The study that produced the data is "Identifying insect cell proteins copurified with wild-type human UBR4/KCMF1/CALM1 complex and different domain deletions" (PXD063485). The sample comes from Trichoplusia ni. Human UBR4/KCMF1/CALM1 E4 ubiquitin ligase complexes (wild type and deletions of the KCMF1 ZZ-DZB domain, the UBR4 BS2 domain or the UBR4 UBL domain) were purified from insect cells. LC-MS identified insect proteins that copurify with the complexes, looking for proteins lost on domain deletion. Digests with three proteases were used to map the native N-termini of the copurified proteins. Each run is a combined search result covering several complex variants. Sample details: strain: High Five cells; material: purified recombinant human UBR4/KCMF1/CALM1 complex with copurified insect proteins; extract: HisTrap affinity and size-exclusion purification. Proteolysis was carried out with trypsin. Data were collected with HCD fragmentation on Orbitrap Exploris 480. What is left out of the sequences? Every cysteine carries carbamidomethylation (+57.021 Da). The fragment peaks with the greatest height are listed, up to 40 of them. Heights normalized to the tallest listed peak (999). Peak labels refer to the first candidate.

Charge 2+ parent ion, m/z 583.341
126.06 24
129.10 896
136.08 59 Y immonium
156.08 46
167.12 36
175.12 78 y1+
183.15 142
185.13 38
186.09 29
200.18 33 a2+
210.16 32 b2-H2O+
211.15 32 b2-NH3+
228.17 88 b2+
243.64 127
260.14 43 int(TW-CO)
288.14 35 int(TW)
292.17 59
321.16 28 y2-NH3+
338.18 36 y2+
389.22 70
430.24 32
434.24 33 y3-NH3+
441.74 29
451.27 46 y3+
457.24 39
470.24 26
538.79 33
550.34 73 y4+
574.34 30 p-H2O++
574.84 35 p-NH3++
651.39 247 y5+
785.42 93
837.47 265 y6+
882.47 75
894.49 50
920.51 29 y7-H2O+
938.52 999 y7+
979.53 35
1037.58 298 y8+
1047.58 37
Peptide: KVTWTVLYR
Certainty: near certain
Close rivals: nothing close
Modifications: none; Elemental formula: C56H88N14O13; Calculated mass: 1164.6655 Da; Explained intensity: 57%; Neutral mass: 1164.667 Da; Residues the ladder does not order: none